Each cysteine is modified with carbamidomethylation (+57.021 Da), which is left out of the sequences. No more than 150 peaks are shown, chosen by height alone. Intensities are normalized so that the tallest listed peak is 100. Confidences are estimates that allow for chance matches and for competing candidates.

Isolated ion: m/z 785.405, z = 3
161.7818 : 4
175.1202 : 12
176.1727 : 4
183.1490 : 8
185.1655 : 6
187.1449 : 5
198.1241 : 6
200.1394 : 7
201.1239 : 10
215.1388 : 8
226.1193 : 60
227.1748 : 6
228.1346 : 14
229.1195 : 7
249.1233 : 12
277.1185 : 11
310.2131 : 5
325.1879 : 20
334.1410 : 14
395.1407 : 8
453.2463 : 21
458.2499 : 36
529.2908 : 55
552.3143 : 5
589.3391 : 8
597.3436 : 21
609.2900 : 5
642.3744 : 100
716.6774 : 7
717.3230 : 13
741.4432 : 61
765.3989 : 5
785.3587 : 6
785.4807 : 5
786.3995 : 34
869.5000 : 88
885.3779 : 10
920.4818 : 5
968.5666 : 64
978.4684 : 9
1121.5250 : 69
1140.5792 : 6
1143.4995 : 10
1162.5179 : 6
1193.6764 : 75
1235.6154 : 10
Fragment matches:
175.1202 → y1
458.2499 → y3
529.2908 → y4
642.3744 → y5
741.4432 → y6
869.5000 → y7
968.5666 → y8
1193.6764 → y10
597.3436 → y10++
277.1185 → b2
885.3779 → b7
249.1233 → a2
187.1449 → LT-CO internal
198.1241 → PQ-CO internal
200.1394 → QV-CO internal
215.1388 → LT internal
226.1193 → PQ internal
228.1346 → QV internal
325.1879 → PQV internal
395.1407 → CYA internal
453.2463 → PQVQ internal
552.3143 → PQVQV internal
Top hit: FELTCYALYPQVQVIAPWR, very high, 99%
Mods: only the fixed ones; Chemical formula: C112H164N26O28S; Theoretical neutral mass: 2353.1929 Da; Matched intensity: 73%; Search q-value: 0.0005; Neutral mass: 2353.193 Da; Order not shown by the fragments: F1-E2, L3-A7, L8-Y9, P10-Q11, P17-W18

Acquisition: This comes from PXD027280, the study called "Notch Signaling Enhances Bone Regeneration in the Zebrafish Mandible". Organism: Danio rerio. Sample conditions: material: regenerating mandible tissue. The digest was prepared with trypsin. MS instrument: Q Exactive HF. Note that fragments of known charge are reported as if singly charged.